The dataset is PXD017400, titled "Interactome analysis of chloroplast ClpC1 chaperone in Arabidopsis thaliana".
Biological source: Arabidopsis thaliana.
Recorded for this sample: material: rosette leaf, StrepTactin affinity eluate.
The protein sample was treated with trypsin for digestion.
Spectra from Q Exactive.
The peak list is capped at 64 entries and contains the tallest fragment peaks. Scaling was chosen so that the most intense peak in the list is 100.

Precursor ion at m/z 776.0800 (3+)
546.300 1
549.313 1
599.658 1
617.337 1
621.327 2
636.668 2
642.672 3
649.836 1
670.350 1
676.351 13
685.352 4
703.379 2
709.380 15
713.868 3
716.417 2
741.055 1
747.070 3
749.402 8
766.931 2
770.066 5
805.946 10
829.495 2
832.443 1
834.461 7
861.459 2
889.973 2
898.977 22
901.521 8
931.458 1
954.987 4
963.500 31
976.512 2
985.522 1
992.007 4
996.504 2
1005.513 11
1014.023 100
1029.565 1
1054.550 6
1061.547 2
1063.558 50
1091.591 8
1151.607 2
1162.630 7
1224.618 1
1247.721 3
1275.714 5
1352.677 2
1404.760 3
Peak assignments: 549.313 -> y4, 621.327 -> y9++, 685.352 -> y10++, 749.402 -> y11++, 805.946 -> y12++, 898.977 -> y13++, 963.500 -> y14++, 1014.023 -> y15++, 1063.558 -> y16++, 747.070 -> y17+++, 1061.547 -> y8-NH3, 1224.618 -> y9-NH3, 1352.677 -> y10-NH3, 676.351 -> y10-H2O++, 889.973 -> y13-H2O++, 954.987 -> y14-NH3++, 1005.513 -> y15-NH3++, 1054.550 -> y16-H2O++
Peptide matches:
- SLVTEE[Carbamidomethyl]LKQYFRPEFLNR: leaning, 70%
- none of these: doubtful, 30%
Measured neutral mass: 2325.218 Da